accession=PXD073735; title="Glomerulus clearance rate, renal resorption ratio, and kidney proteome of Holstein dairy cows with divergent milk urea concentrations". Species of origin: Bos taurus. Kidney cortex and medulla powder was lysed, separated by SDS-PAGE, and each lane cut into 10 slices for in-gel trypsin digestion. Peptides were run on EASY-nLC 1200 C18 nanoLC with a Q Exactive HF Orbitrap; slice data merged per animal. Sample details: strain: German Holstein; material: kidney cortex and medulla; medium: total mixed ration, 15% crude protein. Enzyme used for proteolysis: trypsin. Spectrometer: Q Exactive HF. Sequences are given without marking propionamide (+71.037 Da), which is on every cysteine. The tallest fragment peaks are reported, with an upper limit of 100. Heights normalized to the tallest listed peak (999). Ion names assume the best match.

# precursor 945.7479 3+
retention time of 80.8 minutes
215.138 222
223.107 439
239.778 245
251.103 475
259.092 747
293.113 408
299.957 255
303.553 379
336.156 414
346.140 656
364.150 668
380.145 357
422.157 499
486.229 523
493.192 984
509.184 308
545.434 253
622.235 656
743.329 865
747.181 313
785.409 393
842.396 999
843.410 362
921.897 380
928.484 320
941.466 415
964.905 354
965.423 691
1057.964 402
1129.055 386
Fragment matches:
m/z 486.23: y4
m/z 743.33: y6 +EQ
m/z 842.40: y7 +V
m/z 941.47: y8 +V
m/z 1057.96: y18^2
m/z 364.15: b3 +[Acetyl]-ASY
m/z 493.19: b4 +E
m/z 622.24: b5 +E
m/z 346.14: b3-H2O
m/z 336.16: a3
m/z 223.11: int. SY-CO
m/z 251.10: int. SY
m/z 259.09: int. EE
m/z 293.11: int. YE
m/z 380.15: int. SYE
m/z 422.16: int. YEE
m/z 509.18: int. SYEE
Rank 1: [Acetyl]-ASYEEVSVSGYEEFM[Oxidation]QVVEQHSDK
Probability correct: 0.90
Precursor mass error: -0.4 ppm | Explained intensity: 68% | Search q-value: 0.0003 | Precursor neutral mass: 2834.222 Da | Order not shown by the fragments: A1-Y3, S7-Q16, E19-Q20, H21-K24